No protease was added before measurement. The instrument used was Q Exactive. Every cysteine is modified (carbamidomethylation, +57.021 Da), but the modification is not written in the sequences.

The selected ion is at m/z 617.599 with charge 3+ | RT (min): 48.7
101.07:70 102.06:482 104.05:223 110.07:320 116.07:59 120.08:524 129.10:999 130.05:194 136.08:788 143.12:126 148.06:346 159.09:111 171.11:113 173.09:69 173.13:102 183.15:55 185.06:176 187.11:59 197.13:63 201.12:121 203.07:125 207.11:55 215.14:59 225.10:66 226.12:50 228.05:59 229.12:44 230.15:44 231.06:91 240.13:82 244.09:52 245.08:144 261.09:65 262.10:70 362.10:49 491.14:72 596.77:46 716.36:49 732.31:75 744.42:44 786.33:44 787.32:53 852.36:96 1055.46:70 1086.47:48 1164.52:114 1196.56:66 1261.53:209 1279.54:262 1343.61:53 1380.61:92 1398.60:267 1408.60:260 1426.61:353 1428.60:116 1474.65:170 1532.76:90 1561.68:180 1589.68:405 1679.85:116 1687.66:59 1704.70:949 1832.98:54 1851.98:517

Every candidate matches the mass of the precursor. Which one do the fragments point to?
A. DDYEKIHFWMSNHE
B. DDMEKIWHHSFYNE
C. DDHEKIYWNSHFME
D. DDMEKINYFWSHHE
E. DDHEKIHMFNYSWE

B (DDMEKIWHHSFYNE).

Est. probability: 99%
Fragment matches: 136.08 is immonium Y, 120.08 is immonium F, 102.06 is immonium E, 1589.68 is b12, 1426.61 is b11, 148.06 is y1, 110.07 is immonium H, 1279.54 is b10, 1408.60 is b11-H2O, 104.05 is immonium M, 1261.53 is b10-H2O, 130.05 is y1-H2O, 1561.68 is a12, 245.08 is y2-NH3, 203.07 is a2, 159.09 is immonium W, 852.36 is b13++, 231.06 is b2, 732.31 is b6, 491.14 is b4, 1055.46 is b8, 262.10 is y2, 225.10 is int(HS), 261.09 is int(ME), 1343.61 is y10-NH3, 244.09 is y2-H2O, 362.10 is b3, 596.77 is b9++, 786.33 is b12-H2O++